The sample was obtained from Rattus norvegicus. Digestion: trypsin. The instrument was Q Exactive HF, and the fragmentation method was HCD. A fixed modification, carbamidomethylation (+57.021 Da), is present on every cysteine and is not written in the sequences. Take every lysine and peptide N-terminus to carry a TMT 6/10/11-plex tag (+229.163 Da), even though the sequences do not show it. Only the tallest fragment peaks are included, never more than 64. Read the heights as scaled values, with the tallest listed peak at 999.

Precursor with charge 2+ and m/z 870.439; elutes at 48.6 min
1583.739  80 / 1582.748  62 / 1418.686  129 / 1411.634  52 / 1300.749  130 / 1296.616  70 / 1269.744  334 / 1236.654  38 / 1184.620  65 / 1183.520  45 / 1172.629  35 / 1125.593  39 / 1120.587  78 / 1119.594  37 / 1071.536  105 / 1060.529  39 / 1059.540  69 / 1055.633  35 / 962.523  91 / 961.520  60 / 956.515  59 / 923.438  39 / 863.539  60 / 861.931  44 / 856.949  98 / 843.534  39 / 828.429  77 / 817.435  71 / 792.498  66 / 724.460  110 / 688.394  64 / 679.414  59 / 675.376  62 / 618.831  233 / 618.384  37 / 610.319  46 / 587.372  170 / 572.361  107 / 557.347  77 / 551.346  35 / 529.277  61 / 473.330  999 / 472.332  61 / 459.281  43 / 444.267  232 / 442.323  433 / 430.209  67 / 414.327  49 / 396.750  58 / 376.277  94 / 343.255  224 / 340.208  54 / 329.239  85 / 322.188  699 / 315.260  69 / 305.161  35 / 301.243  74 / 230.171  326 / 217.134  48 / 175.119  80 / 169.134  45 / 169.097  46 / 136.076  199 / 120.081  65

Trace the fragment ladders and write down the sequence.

For precursor m/z 870.439 and charge 2+: neutral mass 1738.863 Da.

Start at 19.018 (water plus a proton) and follow the y series from the C-terminus:
y1 175.119: +156.101 = R
y2 322.188: +147.069 = F
y ion 923.438: +601.250 = residues left unassigned
y ion 1183.520: +260.082 = a gap that could be E + M
y ion 1296.616: +113.096 = L/I
y ion 1411.634: +115.018 = D
From the last y ion to the whole peptide (MH+): 328.24 = V with the terminal +229.16

b ions: N-terminus first, starting mass one proton (1.007):
b1 329.239: +328.232 = V with the terminal +229.16
b2 444.267: +115.028 = D
b3 557.347: +113.080 = L/I
b4 688.394: +131.047 = M
b5 817.435: +129.041 = E
b7 1059.540: +242.105 = a gap that could be N + Q
b8 1172.629: +113.089 = L/I
b10 1418.686: +246.057 = a gap that could be D + M
Remainder from the last b ion to MH+ minus water: 303.17 = a gap that could be F + R

Reading, N- to C-terminus: VDLME<gap 242.105>L<gap 246.057>FR (unresolved stretches are given as masses). Read L as L or I.

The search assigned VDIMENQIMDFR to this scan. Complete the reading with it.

Gap 242.105 -> NQ (242.102)
Gap 246.057 -> MD (246.067)
Its calculated mass is 1738.859 Da, and the precursor gives 1738.863.

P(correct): 0.99
Ions assigned:
322.188,y(2)
230.171,intact tag
444.267,b(2)
1418.686,b(10)
329.239,b(1)
175.119,y(1)
557.347,b(3)
301.243,a(1)
817.435,b(5)
1296.616,y(10)
1059.540,b(7)
120.081,imm(F)
688.394,b(4)
1411.634,y(11)
1183.520,y(9)
861.931,prec-NH3(2+)
923.438,y(7)
1172.629,b(8)
305.161,y(2)-NH3